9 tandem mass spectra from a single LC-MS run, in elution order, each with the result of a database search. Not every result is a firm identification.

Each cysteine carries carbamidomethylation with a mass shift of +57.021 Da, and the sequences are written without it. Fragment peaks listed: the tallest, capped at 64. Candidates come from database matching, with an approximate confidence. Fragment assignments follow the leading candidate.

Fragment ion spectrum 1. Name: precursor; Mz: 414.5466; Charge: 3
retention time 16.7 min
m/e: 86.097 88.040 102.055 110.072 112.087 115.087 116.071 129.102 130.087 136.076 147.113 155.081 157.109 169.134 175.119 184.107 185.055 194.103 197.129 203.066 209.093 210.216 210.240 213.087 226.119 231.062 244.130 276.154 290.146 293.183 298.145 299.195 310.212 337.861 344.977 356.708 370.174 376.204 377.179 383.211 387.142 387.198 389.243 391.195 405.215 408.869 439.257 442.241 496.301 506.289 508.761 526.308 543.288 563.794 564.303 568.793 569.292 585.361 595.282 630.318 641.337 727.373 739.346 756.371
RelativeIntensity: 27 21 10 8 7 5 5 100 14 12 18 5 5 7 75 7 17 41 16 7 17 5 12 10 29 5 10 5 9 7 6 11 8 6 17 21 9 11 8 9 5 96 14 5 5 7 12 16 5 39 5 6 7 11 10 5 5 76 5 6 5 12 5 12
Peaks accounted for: 175.12 [y(1)] | 290.15 [y(2)] | 387.20 [y(3)] | 194.10 [y(3)^2] | 727.37 [b(7)] | 157.11 [y(1)-H2O] | 370.17 [y(3)-NH3] | 129.10 [a(2)] | 408.87 [parent-NH3^3] | 86.10 [imm L/I] | 88.04 [imm D] | 112.09 [imm R-NH3]
Likeliest peptide: VGTLQNNQPDR
How sure: 90%
Also possible: -
PTMs: none | Calculated mass: 1240.6160 Da

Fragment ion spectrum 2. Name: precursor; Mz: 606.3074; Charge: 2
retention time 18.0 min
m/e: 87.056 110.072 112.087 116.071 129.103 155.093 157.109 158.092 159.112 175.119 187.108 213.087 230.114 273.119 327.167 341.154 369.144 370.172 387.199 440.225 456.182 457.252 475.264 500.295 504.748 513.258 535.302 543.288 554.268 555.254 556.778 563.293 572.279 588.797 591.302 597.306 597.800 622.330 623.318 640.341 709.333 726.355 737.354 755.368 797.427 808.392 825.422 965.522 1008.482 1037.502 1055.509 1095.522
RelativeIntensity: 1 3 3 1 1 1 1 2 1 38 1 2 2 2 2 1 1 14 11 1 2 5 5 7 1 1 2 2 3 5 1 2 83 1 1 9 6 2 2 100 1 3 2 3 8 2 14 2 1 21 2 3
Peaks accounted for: 175.12 [y(1)] | 387.20 [y(3)] | 543.29 [y(5)] | 640.34 [y(6)] | 755.37 [y(7)] | 513.26 [y(9)^2] | 556.78 [y(10)^2] | 187.11 [b(2)] | 457.25 [b(4)] | 572.28 [b(5)] | 726.36 [b(7)] | 825.42 [b(8)] | 1037.50 [b(10)] | 157.11 [y(1)-H2O] | 158.09 [y(1)-NH3] | 273.12 [y(2)-NH3] | 370.17 [y(3)-NH3] | 622.33 [y(6)-H2O] | 623.32 [y(6)-NH3] | 737.35 [y(7)-H2O] | 1008.48 [y(9)-NH3] | 504.75 [y(9)-NH3^2] | 1095.52 [y(10)-NH3] | 440.23 [b(4)-NH3] | 554.27 [b(5)-H2O] | 555.25 [b(5)-NH3] | 709.33 [b(7)-NH3] | 808.39 [b(8)-NH3] | 159.11 [a(2)] | 797.43 [a(8)] | 597.31 [parent-H2O^2] | 597.80 [parent-NH3^2] | 213.09 [int DP] | 87.06 [imm N] | 112.09 [imm R-NH3]
Likeliest peptide: VSNRDPGVPDR
How sure: 99%
Also possible: -
PTMs: none | Calculated mass: 1210.6054 Da

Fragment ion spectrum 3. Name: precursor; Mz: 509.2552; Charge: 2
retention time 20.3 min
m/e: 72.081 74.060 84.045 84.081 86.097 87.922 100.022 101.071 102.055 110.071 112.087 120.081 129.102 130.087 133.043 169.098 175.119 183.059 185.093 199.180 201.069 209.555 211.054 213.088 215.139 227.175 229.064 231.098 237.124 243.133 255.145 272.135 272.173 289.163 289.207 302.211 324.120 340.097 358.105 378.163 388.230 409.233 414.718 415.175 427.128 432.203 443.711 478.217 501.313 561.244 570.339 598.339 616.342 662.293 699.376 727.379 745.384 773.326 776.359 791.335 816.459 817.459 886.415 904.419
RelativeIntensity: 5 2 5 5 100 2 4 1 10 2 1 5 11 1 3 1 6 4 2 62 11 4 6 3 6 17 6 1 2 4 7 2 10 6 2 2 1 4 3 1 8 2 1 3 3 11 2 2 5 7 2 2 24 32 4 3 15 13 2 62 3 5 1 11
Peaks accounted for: 175.12 [y(1)] | 272.17 [y(2)] | 432.20 [y(3)] | 561.24 [y(4)] | 662.29 [y(5)] | 791.34 [y(6)] | 904.42 [y(7)] | 227.18 [b(2)] | 255.15 [y(2)-NH3] | 415.18 [y(3)-NH3] | 773.33 [y(6)-H2O] | 886.42 [y(7)-H2O] | 443.71 [y(7)-H2O^2] | 199.18 [a(2)] | 213.09 [int ET-H2O] | 215.14 [int LE-CO] | 231.10 [int ET] | 243.13 [int LE] | 74.06 [imm T] | 84.05 [imm E-H2O] | 86.10 [imm L/I] | 102.06 [imm E] | 112.09 [imm R-NH3] | 133.04 [imm C(cam)]
Likeliest peptide: LLETECPR
How sure: 99%
Also possible: -
PTMs: only the fixed ones | Calculated mass: 1016.4961 Da

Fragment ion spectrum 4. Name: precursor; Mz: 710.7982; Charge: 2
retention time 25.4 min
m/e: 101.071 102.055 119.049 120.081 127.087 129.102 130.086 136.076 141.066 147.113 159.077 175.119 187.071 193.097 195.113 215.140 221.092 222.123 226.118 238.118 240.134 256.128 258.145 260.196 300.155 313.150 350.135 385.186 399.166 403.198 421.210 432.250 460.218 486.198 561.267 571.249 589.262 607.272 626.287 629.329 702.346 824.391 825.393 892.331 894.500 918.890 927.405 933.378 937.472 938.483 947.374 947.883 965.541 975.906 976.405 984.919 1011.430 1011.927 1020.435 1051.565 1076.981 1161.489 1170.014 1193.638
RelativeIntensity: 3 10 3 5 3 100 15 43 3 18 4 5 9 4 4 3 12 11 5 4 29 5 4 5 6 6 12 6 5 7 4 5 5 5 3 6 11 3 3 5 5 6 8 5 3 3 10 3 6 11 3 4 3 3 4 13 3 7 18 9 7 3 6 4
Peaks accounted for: none made
Likeliest peptide: no confident match

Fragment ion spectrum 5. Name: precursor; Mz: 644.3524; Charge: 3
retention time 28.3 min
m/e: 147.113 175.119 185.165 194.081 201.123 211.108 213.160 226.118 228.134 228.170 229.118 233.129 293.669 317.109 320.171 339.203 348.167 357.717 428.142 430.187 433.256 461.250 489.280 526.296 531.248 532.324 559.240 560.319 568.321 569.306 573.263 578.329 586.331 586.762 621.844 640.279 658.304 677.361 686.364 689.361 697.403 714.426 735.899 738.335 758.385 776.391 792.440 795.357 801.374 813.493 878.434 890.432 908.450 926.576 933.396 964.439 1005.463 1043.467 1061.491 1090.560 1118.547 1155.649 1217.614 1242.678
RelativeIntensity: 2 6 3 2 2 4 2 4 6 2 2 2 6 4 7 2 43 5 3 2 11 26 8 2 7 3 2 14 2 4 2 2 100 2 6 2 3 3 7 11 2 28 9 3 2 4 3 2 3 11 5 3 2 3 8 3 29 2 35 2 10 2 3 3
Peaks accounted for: 147.11 [y(1)] | 890.43 [y(7)] | 1005.46 [y(8)] | 1118.55 [y(9)] | 1217.61 [y(10)] | 201.12 [b(3)^2] | 714.43 [b(6)] | 357.72 [b(6)^2] | 813.49 [b(7)] | 926.58 [b(8)] | 531.25 [y(4)-H2O] | 697.40 [b(6)-NH3]
Likeliest peptide: LMRVTLVIDVNQCLEK
How sure: 65%
Also possible: LMRVTLVIDNVQCLEK [15%]
The order of two neighbouring residues is in doubt.

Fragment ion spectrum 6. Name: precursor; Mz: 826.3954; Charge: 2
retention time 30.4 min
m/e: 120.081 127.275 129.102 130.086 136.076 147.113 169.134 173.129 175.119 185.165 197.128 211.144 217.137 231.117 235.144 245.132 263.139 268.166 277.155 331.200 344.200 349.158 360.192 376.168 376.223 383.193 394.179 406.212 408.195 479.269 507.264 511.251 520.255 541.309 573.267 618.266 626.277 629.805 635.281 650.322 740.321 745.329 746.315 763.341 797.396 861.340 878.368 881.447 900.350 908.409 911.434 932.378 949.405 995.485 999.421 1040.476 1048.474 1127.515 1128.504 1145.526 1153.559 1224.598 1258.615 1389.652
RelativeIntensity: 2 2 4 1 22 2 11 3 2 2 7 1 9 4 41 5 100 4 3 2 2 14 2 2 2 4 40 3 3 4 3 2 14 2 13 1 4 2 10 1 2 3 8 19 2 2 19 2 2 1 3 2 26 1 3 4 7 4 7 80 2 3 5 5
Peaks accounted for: 147.11 [y(1)] | 406.21 [y(3)] | 520.26 [y(4)] | 635.28 [y(5)] | 763.34 [y(6)] | 878.37 [y(7)] | 949.41 [y(8)] | 1048.47 [y(9)] | 1145.53 [y(10)] | 573.27 [y(10)^2] | 1258.62 [y(11)] | 629.81 [y(11)^2] | 1389.65 [y(12)] | 263.14 [b(2)] | 394.18 [b(3)] | 507.26 [b(4)] | 129.10 [y(1)-H2O] | 130.09 [y(1)-NH3] | 745.33 [y(6)-H2O] | 746.32 [y(6)-NH3] | 861.34 [y(7)-NH3] | 932.38 [y(8)-NH3] | 1127.52 [y(10)-H2O] | 1128.50 [y(10)-NH3] | 245.13 [b(2)-H2O] | 376.17 [b(3)-H2O] | 235.14 [a(2)] | 479.27 [a(4)] | 169.13 [int PV-CO] | 197.13 [int PV] | 211.14 [int LP] | 231.12 [int VM] | 268.17 [int PVA] | 344.20 [int VML] | 383.19 [int PVAD] | 511.25 [int PVADQ] | 626.28 [int PVADQD] | 136.08 [imm Y]
Likeliest peptide: YVMLPVADQDNCVK
How sure: 99%
Also possible: -
PTMs: only the fixed ones | Calculated mass: 1650.7746 Da

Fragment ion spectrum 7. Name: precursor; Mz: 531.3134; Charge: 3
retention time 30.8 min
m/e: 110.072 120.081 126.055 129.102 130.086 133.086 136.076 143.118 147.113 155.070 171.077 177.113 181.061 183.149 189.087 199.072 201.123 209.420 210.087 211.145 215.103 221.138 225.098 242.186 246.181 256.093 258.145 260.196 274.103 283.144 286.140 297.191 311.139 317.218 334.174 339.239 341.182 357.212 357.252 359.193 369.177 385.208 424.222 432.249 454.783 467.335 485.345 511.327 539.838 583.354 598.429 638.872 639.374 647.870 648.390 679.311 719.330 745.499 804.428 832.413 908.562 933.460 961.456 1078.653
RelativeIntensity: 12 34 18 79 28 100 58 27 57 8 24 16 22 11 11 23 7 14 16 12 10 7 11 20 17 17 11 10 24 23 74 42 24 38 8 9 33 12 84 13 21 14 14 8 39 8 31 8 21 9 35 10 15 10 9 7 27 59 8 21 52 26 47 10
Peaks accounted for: none made
Likeliest peptide: none found

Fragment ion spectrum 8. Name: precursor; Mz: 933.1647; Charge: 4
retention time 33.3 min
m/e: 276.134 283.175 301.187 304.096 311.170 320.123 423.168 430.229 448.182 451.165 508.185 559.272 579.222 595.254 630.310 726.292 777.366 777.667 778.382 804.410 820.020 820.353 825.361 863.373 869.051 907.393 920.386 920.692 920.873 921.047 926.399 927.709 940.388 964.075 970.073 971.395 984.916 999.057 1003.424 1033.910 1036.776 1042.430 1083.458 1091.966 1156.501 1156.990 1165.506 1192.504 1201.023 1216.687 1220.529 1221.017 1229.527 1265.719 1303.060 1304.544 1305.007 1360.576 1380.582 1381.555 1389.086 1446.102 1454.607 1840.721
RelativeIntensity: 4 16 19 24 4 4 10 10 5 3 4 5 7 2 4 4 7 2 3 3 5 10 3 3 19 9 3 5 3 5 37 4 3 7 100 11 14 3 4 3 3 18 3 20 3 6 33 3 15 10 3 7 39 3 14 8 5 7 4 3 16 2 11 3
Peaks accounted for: none made
Likeliest peptide: no peptide assigned

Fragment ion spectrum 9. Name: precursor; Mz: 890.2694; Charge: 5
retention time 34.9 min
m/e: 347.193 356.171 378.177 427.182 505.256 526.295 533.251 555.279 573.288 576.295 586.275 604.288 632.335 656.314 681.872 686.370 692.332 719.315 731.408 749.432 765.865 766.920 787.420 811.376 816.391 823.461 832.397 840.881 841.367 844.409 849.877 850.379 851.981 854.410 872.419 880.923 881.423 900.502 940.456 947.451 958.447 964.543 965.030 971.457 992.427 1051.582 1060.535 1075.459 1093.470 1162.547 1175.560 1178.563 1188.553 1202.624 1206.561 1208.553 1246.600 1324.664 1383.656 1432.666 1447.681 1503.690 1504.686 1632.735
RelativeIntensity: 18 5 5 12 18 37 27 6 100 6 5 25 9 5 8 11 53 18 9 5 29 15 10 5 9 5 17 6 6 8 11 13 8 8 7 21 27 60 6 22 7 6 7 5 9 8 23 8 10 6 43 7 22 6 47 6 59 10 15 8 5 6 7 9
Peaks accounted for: none made
Likeliest peptide: not identified

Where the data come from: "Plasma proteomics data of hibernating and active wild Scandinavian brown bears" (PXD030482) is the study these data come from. This sample is of Ursus arctos arctos origin. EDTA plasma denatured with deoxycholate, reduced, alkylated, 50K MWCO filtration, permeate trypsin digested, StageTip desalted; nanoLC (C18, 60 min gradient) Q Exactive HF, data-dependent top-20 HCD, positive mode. The sample: material: blood plasma (EDTA); extract: 50K MWCO filter permeate. Enzyme used for proteolysis: trypsin. Fragmentation: HCD; instrument: Q Exactive HF.